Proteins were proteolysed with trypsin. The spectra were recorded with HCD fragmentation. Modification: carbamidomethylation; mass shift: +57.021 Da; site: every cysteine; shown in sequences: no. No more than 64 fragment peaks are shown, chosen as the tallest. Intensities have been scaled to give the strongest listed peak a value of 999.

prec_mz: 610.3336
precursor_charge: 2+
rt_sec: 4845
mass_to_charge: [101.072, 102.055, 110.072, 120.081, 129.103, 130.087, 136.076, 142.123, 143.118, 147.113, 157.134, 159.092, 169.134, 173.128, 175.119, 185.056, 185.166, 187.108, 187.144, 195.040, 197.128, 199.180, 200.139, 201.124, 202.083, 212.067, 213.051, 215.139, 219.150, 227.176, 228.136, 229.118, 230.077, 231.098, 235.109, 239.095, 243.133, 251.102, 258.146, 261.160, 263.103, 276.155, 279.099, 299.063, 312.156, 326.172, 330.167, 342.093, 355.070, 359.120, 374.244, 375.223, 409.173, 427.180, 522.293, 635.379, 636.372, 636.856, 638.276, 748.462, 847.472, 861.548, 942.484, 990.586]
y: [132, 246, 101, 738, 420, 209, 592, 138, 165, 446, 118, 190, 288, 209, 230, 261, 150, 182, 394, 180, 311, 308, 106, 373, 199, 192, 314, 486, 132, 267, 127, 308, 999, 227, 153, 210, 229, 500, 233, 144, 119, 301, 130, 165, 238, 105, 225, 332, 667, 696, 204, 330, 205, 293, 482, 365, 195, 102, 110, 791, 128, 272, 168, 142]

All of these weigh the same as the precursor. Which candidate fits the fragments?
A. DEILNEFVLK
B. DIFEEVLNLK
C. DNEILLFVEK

Answer C: DNEILLFVEK.

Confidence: high
Peaks accounted for:
E immonium 102.055
F immonium 120.081
y1-H2O 129.103
y1-NH3 130.087
y1 147.113
a2 202.083
b2-H2O 212.067
b2-NH3 213.051
b2 230.077
y2-H2O 258.146
y2 276.155
b3-NH3 342.093
b3 359.120
LLF internal 374.244
y3 375.223
y4 522.293
y5 635.379
y6 748.462
y7 861.548
y8 990.586